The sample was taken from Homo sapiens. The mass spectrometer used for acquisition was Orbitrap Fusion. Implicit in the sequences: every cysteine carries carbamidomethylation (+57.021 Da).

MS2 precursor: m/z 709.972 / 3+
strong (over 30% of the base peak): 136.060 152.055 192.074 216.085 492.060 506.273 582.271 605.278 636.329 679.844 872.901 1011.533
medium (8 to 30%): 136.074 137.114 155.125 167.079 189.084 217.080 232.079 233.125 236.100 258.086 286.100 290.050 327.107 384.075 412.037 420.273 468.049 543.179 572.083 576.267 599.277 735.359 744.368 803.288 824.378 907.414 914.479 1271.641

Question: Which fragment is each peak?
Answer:
136.07 → Imm-Y
137.11 → y1-H2O
155.13 → y1
189.08 → a2
217.08 → b2
258.09 → int. PC
286.10 → b3-H3PO4
384.08 → b3
420.27 → y3
506.27 → y8++
543.18 → b5-H3PO4
582.27 → y14+++
636.33 → y10++
679.84 → y11++
735.36 → y12-H2O++
744.37 → y12++
824.38 → y13++
872.90 → y14++
907.41 → y15-H3PO4++
914.48 → y7
1011.53 → y8
1271.64 → y10

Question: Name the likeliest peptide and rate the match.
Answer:
1) SES[Phospho]PCESPYPNEK[Label:13C(6)15N(2)]DK[Label:13C(6)15N(2)]EK[Label:13C(6)15N(2)] [near certain]